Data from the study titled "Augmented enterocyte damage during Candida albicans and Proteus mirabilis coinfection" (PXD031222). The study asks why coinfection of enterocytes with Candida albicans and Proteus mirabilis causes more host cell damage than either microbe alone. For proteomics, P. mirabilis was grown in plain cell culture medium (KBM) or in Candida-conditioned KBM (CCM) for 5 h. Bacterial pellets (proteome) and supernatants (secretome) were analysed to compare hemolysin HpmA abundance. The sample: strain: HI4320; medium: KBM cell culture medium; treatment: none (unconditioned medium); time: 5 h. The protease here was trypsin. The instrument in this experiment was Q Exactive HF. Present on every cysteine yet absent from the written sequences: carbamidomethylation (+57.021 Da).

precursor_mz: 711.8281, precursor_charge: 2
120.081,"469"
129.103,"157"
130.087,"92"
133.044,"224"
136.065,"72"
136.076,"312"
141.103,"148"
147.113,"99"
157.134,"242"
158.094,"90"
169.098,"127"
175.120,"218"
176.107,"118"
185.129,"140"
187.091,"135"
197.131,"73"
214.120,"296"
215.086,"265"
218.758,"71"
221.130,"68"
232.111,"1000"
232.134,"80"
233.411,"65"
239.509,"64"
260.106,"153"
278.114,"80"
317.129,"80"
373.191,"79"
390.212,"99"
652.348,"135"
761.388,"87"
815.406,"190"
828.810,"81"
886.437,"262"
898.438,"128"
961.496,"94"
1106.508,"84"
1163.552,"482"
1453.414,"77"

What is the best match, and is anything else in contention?
CVGGYAYYVGSAR - firm

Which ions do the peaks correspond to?
133.04 -> a1 | 136.08 -> immonium Y | 158.09 -> y1-NH3 | 175.12 -> y1 | 214.12 -> internal VGG | 232.11 -> a2 | 260.11 -> b2 | 278.11 -> internal GGY | 317.13 -> b3 | 390.21 -> y4 | 652.35 -> y6 | 815.41 -> y7 | 886.44 -> y8 | 1106.51 -> y10 | 1163.55 -> y11